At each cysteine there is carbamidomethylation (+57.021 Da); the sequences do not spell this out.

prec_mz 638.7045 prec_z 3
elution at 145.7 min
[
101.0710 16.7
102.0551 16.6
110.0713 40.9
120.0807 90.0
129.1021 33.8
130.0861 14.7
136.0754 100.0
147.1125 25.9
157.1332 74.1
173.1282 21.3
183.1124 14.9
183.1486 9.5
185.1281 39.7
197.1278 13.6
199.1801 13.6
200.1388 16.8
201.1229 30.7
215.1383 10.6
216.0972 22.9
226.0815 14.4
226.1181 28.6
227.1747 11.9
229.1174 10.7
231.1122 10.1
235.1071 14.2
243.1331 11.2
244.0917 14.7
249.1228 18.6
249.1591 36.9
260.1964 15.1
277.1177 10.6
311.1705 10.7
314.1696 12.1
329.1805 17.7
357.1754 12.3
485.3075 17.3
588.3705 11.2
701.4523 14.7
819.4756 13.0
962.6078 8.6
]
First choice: YLENILIDIVDKPQIK (90%)
Chemical formula: C89H148N20O26; Error: +2.2 ppm; Share of listed intensity explained: 33%; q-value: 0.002; From protein: BMA-PUF-12, isoform c (Bma-puf-12, A0A1P6CCZ7); Location: 382-397; Precursor neutral mass: 1913.092 Da; Order not shown by the fragments: Y1-L2, E3-K12, P13-Q14
Marked peaks: immonium Q at 101.0710, immonium E at 102.0551, y1-H2O at 129.1021, y1-NH3 at 130.0861, immonium Y at 136.0754, y1 at 147.1125, a2 at 249.1591, y2 at 260.1964, int LEN at 357.1754, y4 at 485.3075, y14^2 at 819.4756

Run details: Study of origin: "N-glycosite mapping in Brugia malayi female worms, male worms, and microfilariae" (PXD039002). Sample species: Brugia malayi. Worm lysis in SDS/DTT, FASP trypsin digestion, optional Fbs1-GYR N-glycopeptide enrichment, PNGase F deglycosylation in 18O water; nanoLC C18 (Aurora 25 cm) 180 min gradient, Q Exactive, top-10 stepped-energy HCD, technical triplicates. Conditions of this sample: material: microfilariae; time: microfilariae; treatment: PNGase F deglycosylation in 18O water; extract: total tryptic peptides (no enrichment). Protease used: trypsin. MS instrument: Q Exactive | fragmentation: HCD.